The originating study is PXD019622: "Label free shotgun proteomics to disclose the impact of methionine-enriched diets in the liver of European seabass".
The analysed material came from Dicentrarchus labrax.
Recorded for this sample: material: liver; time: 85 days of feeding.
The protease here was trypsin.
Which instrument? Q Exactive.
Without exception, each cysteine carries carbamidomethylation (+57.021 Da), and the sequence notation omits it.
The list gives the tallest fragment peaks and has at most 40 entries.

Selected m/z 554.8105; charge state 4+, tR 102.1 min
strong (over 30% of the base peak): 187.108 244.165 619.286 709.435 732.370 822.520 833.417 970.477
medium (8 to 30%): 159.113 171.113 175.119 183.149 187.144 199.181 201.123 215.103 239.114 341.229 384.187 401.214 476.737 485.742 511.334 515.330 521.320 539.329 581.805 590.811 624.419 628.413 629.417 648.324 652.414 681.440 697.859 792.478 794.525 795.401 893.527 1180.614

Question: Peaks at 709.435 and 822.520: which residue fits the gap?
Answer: Measured gap 113.085 versus residue mass 113.084: a match to leucine or isoleucine (L/I).

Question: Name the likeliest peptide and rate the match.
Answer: ALRPTLGIVDPLHTLSMPER
Certainty: 0.99
Other candidates: nothing close

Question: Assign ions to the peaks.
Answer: 171.11 internal-LG, 175.12 y1, 187.11 internal-VD-CO, 201.12 internal-LS, 215.10 internal-VD, 239.11 internal-HT, 341.23 b3, 384.19 y3-NH3, 401.21 y3, 476.74 y8-H2O²⁺, 485.74 y8²⁺, 511.33 a5, 521.32 b5-H2O, 539.33 b5, 581.81 y10-H2O²⁺, 590.81 y10²⁺, 619.29 y5, 624.42 a6, 648.32 y11²⁺, 652.41 b6, 681.44 a7, 697.86 y12²⁺, 709.44 b7, 732.37 y6, 794.53 a8, 822.52 b8, 833.42 y7, 970.48 y8, 1180.61 y10

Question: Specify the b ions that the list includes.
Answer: b3, b5, b6, b7 and b8.

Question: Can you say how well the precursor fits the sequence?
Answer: A theoretical m/z of 554.8110 puts the error at -0.8 ppm.

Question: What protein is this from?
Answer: Hydroxyacid-oxoacid transhydrogenase, mitochondrial (adhfe1, A0A8P4GFW0), residues 214 to 233.

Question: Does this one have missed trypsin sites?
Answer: None were missed.